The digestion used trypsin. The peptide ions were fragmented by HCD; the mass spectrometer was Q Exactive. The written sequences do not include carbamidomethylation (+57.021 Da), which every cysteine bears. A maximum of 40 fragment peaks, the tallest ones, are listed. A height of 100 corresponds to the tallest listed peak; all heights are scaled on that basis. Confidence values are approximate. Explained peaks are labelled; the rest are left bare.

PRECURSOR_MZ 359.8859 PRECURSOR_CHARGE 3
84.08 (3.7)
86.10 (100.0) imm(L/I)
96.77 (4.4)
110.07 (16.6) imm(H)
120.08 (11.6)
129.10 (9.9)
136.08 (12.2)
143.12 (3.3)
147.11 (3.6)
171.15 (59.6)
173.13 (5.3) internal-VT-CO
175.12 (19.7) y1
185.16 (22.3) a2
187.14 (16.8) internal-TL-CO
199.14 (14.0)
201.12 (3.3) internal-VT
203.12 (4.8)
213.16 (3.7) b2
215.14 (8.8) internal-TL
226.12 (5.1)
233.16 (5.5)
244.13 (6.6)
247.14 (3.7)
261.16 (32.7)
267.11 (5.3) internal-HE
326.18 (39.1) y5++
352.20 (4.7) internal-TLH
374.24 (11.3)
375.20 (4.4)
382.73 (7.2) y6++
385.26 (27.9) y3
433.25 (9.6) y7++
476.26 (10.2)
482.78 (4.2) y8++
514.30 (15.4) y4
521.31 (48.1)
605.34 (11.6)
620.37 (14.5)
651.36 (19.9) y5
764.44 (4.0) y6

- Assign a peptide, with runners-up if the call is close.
  #1 LVTLHEPIR, probability 99%